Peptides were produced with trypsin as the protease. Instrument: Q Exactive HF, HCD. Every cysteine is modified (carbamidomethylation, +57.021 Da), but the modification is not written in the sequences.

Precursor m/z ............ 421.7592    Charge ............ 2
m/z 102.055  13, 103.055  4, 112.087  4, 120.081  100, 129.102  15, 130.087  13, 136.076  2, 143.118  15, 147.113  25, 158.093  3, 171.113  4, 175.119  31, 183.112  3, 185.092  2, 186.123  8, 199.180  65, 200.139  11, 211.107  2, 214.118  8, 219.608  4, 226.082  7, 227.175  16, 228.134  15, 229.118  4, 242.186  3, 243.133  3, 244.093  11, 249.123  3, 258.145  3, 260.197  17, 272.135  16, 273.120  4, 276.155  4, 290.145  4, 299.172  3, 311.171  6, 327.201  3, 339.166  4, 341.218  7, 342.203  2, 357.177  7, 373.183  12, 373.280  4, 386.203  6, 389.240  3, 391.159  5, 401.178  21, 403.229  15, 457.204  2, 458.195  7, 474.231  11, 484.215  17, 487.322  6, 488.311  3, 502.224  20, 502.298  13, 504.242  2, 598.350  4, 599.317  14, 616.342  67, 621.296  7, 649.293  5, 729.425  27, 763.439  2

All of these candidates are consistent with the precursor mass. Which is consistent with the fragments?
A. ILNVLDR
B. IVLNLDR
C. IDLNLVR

Option A.

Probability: 99%
Fragment assignments:
- y1 +R, 175.119
- y2 +D, 290.145
- y3 +L, 403.229
- y4 +V, 502.298
- y5 +N, 616.342
- y6 +L, 729.425
- b2 +IL, 227.175
- b3 +N, 341.218
- y1-NH3, 158.093
- y2-H2O, 272.135
- y2-NH3, 273.120
- y3-NH3, 386.203
- y5-NH3, 599.317
- a2, 199.180
- internal LNV, 327.201
- imm. R-NH3, 112.087
Probably mixed in: RDETFENIIK/3 at m/z 422.22, with y1 147.113, y2 260.197, y3 373.280, b3 401.178, y4 487.322, b4 502.224, b5 649.293, y6 763.439